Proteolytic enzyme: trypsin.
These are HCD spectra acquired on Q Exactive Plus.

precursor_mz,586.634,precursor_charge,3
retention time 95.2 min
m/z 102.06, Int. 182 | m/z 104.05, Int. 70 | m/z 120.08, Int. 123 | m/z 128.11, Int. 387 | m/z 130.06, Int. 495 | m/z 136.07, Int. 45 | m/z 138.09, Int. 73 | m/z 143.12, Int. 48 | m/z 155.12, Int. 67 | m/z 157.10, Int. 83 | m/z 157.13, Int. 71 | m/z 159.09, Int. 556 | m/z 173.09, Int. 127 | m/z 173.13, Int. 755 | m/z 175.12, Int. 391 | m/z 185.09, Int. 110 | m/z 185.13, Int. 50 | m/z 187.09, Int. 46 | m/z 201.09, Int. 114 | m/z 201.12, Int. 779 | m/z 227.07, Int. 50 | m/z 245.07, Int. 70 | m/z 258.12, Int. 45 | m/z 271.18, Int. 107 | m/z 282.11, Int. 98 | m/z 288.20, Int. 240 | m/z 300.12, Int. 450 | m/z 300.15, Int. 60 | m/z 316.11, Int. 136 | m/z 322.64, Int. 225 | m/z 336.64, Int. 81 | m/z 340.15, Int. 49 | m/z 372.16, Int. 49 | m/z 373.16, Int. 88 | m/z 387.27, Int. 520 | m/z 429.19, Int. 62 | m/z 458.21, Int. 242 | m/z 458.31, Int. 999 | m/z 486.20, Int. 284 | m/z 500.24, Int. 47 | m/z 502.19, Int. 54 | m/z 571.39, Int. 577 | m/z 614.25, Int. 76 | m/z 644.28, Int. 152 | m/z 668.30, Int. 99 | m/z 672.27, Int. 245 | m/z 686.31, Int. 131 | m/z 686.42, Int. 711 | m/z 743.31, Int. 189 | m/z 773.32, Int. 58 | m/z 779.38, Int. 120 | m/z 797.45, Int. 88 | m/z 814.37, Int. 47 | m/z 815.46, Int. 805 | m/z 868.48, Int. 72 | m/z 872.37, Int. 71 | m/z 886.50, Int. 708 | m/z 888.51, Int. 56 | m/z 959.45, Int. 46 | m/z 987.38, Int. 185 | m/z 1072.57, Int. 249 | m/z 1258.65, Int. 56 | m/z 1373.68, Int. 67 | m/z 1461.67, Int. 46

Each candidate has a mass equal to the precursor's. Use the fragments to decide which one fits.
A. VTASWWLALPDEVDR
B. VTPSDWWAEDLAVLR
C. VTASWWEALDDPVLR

(B)
In terms of matched b and y ions, the counts are 3 for A, 15 for B and 5 for C.

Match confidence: 99%
Labelled peaks: 175.12 is y1; 288.20 is y2; 387.27 is y3; 458.31 is y4; 571.39 is y5; 686.42 is y6; 815.46 is y7; 886.50 is y8; 1072.57 is y9; 1258.65 is y10; 1373.68 is y11; 779.38 is y13++; 201.12 is b2; 500.24 is b5; 686.31 is b6; 271.18 is y2-NH3; 797.45 is y7-H2O; 868.48 is y8-H2O; 668.30 is b6-H2O; 173.13 is a2; 157.10 is PS-CO internal; 157.13 is LA-CO internal; 173.09 is AE-CO internal; 185.09 is PS internal; 185.13 is LA internal; 201.09 is AE internal; 227.07 is ED-H2O internal; 245.07 is ED internal; 258.12 is WA internal; 282.11 is PSD-H2O internal; 300.12 is PSD internal; 316.11 is AED internal; 373.16 is WW internal; 429.19 is AEDL internal; 486.20 is PSDW internal; 502.19 is WAED internal; 672.27 is PSDWW internal; 743.31 is PSDWWA internal; 102.06 is immonium E; 159.09 is immonium W